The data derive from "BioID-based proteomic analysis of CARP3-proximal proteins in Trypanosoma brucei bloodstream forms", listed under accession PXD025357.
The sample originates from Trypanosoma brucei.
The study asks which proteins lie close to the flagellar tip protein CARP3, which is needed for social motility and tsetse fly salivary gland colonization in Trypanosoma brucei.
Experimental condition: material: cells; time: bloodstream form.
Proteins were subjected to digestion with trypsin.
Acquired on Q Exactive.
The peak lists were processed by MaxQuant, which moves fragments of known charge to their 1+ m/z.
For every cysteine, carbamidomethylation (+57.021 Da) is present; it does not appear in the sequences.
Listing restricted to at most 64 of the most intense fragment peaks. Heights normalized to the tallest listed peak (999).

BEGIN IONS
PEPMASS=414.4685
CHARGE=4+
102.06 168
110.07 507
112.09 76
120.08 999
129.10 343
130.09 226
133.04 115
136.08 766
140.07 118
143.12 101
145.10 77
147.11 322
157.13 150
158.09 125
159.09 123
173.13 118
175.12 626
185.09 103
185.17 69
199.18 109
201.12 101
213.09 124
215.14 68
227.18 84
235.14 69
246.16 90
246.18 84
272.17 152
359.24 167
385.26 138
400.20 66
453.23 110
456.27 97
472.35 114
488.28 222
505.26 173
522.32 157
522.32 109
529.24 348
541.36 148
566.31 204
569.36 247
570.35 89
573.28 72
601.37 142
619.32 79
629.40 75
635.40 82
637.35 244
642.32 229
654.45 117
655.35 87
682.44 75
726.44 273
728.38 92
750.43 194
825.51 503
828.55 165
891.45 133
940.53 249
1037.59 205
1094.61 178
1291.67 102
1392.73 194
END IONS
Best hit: VYTTRPYHALFMR
Probability: 99%
Chemical formula: C77H115N21O18S
Precursor error: -0.0 ppm
From protein: Phosphoenolpyruvate carboxykinase (ATP), glycosomal (P13735)
Protein positions: 110-122
Order not shown by the fragments: V1-Y2, T4-H8, F11-M12
Annotated peaks:
imm. H	110.07
imm. R-NH3	112.09
imm. F	120.08
imm. Y	136.08
y(1)-NH3	158.09
y(1)	175.12
a(2)	235.14
y(3)	453.23
y(4)	566.31
y(5)	637.35
y(10)	1291.67
y(11)	1392.73